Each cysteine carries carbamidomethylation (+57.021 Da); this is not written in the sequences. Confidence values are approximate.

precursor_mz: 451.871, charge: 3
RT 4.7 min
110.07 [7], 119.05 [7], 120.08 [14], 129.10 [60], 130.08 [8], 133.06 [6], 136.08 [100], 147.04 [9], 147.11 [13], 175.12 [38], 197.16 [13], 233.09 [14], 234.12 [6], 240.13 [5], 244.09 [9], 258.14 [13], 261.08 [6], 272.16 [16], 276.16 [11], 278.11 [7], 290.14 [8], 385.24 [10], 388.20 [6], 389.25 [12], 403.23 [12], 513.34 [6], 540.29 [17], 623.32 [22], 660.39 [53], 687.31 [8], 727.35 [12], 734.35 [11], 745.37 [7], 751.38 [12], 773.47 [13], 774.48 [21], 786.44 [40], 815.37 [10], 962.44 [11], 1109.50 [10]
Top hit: YNNFQM(+15.99)HLDR (confident, 99%)
Mods: oxidation on M6
Calculated monoisotopic mass: 1352.5932 Da
Explained intensity: 41%
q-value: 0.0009
Neutral mass: 1352.591 Da
Residues whose order the peaks leave open: Y1-N2
Annotated peaks: [(110.07, "H immonium"), (120.08, "F immonium"), (136.08, "Y immonium"), (175.12, "y1"), (261.08, "b2-NH3"), (278.11, "b2"), (290.14, "y2"), (403.23, "y3"), (540.29, "y4"), (623.32, "y5-CH4SO"), (687.31, "y5"), (751.38, "y6-CH4SO"), (815.37, "y6"), (962.44, "y7")]

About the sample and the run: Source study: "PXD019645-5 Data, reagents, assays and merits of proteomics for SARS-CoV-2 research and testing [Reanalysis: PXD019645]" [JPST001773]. Digestion enzyme: trypsin. The mass spectrometer used for acquisition was Orbitrap Fusion Lumos.